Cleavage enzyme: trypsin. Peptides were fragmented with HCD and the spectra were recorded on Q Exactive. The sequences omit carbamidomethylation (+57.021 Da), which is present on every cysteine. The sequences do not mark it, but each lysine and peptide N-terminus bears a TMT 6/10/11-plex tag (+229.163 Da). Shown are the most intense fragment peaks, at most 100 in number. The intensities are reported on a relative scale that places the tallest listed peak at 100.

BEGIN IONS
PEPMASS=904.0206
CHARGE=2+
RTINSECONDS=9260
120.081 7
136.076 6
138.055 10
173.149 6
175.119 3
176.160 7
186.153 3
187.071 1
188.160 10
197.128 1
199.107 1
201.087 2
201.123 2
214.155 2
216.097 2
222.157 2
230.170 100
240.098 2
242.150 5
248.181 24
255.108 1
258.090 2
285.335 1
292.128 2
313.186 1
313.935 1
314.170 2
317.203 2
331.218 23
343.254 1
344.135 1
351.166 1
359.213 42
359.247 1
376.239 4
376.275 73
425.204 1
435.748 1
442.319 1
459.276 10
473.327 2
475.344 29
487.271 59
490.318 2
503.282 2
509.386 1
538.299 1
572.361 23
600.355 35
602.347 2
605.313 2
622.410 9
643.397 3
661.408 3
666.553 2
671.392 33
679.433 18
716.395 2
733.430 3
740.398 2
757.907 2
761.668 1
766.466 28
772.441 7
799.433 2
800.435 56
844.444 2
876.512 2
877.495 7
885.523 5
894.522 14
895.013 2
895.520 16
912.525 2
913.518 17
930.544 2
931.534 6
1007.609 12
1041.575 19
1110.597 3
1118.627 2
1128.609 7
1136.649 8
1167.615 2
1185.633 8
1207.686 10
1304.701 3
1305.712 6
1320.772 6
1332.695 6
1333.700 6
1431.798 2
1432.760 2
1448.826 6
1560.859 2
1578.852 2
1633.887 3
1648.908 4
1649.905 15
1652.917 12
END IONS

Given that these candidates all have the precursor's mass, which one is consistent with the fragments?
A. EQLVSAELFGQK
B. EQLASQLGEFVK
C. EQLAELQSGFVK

C fits best.

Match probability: 99%
Identified fragments: immonium F = 120.08; int(AE) = 201.09; int(QL-CO) = 214.16; int(QS) = 216.10; cleaved tag = 230.17; int(QL) = 242.15; int(SGF) = 292.13; int(QLA) = 313.19; int(LAE) = 314.17; a1 = 331.22; b1 = 359.21; y1-NH3 = 359.25; y1 = 376.28; a2 = 459.28; y2 = 475.34; b2 = 487.27; a3 = 572.36; b3 = 600.36; y3 = 622.41; a4 = 643.40; b4 = 671.39; y4 = 679.43; y5 = 766.47; a5 = 772.44; b5 = 800.44; y6-H2O = 876.51; y6-NH3 = 877.50; a6 = 885.52; y6 = 894.52; p-H2O++ = 895.01; y6 M+1 = 895.52; b6 = 913.52; y7 = 1007.61; b7 = 1041.58; b8-H2O = 1110.60; b8 = 1128.61; y8 = 1136.65; b9-H2O = 1167.62; b9 = 1185.63; y9 = 1207.69; a10 = 1304.70; y10 = 1320.77; b10 = 1332.70; b10 M+1 = 1333.70; y11-NH3 = 1431.80; y11 = 1448.83